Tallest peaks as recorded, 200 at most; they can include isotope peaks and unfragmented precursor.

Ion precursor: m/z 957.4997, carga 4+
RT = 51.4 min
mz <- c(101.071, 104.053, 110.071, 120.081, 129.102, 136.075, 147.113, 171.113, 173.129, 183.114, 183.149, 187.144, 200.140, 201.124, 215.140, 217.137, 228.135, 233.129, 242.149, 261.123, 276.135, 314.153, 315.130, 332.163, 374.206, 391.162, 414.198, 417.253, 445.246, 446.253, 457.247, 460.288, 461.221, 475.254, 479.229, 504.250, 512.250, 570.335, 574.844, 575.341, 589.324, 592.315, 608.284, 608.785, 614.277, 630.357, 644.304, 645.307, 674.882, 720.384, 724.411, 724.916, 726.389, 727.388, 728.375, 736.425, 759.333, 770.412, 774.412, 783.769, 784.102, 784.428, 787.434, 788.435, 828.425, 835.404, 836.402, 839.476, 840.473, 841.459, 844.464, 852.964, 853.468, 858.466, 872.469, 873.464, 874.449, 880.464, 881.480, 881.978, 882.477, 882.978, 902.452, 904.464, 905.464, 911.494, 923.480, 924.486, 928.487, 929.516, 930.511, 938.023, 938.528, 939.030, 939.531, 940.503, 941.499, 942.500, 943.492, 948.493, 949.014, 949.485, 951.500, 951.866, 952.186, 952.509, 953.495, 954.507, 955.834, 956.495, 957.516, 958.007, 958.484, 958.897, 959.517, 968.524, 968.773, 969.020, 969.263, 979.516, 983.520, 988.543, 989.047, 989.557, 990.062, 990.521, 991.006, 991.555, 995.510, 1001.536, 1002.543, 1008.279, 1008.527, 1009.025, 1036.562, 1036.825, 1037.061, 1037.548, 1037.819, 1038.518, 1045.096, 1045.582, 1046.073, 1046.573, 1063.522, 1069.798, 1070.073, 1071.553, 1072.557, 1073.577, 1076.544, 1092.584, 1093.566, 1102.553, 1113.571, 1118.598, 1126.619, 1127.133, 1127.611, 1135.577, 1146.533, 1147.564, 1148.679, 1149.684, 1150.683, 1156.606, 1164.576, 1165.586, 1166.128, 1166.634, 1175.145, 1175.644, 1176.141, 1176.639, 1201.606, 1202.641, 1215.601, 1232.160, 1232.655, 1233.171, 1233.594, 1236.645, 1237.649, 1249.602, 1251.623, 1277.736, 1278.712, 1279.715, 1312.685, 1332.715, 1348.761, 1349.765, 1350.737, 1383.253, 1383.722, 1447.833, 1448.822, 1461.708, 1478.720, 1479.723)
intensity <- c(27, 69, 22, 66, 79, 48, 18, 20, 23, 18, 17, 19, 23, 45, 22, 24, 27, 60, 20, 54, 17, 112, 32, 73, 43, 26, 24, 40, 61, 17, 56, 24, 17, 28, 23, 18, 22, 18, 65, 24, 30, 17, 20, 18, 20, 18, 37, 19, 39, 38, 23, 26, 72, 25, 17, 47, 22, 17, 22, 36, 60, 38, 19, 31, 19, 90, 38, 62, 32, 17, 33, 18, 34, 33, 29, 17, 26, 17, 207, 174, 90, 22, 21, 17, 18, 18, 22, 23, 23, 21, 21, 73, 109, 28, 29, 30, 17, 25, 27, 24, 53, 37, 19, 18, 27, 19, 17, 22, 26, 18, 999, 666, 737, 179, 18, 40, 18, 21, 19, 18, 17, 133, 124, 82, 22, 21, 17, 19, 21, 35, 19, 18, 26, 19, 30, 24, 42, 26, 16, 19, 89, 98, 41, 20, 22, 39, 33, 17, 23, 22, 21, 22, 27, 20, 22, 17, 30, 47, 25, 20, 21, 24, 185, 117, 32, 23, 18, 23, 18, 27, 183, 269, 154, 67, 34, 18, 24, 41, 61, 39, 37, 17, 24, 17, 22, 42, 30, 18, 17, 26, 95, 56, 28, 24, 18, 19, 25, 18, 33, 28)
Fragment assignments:
147.11: y1 +K
460.29: y5
589.32: y6 +E
726.39: y7 +H
839.48: y8 +I
1148.68: y11 +PLV
574.84: y11(2+)
1277.74: y12 +E
1348.76: y13 +A
674.88: y13(2+)
1447.83: y14 +V
724.41: y14(2+)
852.96: y16(2+) +EQ
881.48: y17(2+) +G
938.02: y18(2+) +I
988.54: y19(2+) +T
1045.10: y20(2+) +L
1126.62: y21(2+) +Y
1175.15: y22(2+) +P
783.77: y22(3+)
1232.16: y23(2+) +N
201.12: b2 +IS
332.16: b3 +M
445.25: b4 +I
592.32: b5 +F
720.38: b6 +Q
835.40: b7 +D
1478.72: b13
129.10: y1-H2O
630.36: y12-H2O(2+)
844.46: y16-NH3(2+)
872.47: y17-H2O(2+)
929.52: y18-NH3(2+)
1166.13: y22-H2O(2+)
183.11: b2-H2O
314.15: b3-H2O
1146.53: b10-H2O
173.13: a2
417.25: a4
171.11: internal-IG
187.14: internal-LT-CO
200.14: internal-LN-CO
215.14: internal-LT
228.14: internal-LN
233.13: internal-PY-CO
261.12: internal-PY
276.14: internal-FQ
315.13: internal-GEQ
374.21: internal-PYL
391.16: internal-FQD
414.20: internal-GEQV
475.25: internal-PYLT
644.30: internal-PMTSLN
101.07: immonium Q
104.05: immonium M
110.07: immonium H
120.08: immonium F
136.08: immonium Y
446.25: b4 M+1
575.34: y11(2+) M+1
645.31: internal-PMTSLN M+1
724.92: y14(2+) M+1
727.39: y7 M+1
784.10: y22(3+) M+1
836.40: b7 M+1
840.47: y8 M+1
853.47: y16(2+) M+1
881.98: y17(2+) M+1
882.48: y17(2+) M+2
882.98: y17(2+) M+3
938.53: y18(2+) M+1
939.03: y18(2+) M+2
939.53: y18(2+) M+3
989.05: y19(2+) M+1
1149.68: y11 M+1
1150.68: y11 M+2
1166.63: y22-H2O(2+) M+1
1175.64: y22(2+) M+1
1176.14: y22(2+) M+2
1176.64: y22(2+) M+3
1232.66: y23(2+) M+1
1349.77: y13 M+1
1479.72: b13 M+1
Plausible peptides:
* ISMIFQDPMTSLNPYLTIGEQVAEPLVIHEGAGKK (prob. 0.99)
Mods: none
Theoretical neutral mass: 3825.9685 Da
Precursor mass error: +0.3 ppm
Share of listed intensity explained: 46%
Bonds covered: 23 of 34
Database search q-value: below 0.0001
Neutral mass: 3825.970 Da

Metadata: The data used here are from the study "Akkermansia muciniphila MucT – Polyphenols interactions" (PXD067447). Organism(s): Akkermansia muciniphila ATCC BAA-835. Sample details: strain: MucT (ATCC BAA-835); material: cells; medium: basal medium; treatment: vehicle control; time: 21 h. enzyme=trypsin. Fragmentation: HCD; instrument: Orbitrap Exploris 480.